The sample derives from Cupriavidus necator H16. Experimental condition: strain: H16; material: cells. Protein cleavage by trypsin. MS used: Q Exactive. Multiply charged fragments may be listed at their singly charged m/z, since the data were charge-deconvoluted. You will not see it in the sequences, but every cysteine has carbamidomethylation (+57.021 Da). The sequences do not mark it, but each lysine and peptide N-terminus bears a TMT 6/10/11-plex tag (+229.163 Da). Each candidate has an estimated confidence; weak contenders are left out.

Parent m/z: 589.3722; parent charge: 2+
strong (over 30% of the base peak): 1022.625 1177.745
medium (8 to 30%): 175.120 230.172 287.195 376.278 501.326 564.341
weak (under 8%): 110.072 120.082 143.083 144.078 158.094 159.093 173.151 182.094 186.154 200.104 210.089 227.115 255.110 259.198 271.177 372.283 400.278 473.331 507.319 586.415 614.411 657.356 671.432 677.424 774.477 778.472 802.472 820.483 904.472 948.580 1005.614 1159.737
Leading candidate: GLTLGMK
Conf.: confident, 99%
PTMs: only the fixed ones
Calculated mass: 1176.7306 Da
Precursor mass error: -0.6 ppm
Matched intensity: 66%
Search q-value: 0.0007
Peak identities:
230.172,whole tag
259.198,a1+
287.195,b1+
372.283,a2+
376.278,y1+
400.278,b2+
473.331,a3+
501.326,b3+
507.319,y2+
564.341,y3+
586.415,a4+
614.411,b4+
671.432,b5+
677.424,y4+
774.477,a6+
778.472,y5+
802.472,b6+
1177.745,prec+